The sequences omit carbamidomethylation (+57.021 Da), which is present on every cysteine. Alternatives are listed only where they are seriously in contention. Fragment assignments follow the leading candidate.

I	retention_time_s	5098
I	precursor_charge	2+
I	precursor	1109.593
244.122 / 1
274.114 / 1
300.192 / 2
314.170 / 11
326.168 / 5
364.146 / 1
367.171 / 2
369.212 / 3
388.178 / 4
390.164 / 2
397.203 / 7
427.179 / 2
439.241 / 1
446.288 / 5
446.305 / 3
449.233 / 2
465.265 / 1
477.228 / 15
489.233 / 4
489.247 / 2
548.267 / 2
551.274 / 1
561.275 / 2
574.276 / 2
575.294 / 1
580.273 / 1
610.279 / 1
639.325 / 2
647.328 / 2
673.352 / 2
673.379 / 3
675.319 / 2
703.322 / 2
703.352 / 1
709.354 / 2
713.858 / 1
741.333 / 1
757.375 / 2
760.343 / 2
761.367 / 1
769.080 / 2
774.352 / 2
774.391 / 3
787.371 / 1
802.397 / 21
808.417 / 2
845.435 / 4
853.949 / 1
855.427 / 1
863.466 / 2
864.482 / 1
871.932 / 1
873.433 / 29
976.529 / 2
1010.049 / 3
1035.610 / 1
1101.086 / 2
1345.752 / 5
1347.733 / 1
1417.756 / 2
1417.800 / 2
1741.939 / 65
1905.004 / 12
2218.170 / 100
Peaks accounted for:
y4 446.305
y12 1345.752
y12^2 673.379
y16 1741.939
y17 +Y 1905.004
b3 +AEL 314.170
b4 +Y 477.228
b5 +P 574.276
b6 +E 703.322
b7 +V 802.397
b8 +A 873.433
b8-H2O 855.427
a8 845.435
p-NH3^2 1101.086
p 2218.170
internal SLV 300.192
internal PEV 326.168
internal YPE 390.164
internal YPEV 489.233
internal NNFI 489.247
Top hit: AELYPEVAPNTVNNFISLVK
Posterior probability: 90%
PTMs: none | Calculated mass: 2217.1681 Da | Matched intensity: 77% | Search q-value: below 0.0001 | Neutral mass: 2217.171 Da

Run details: Proteolytic enzyme: trypsin.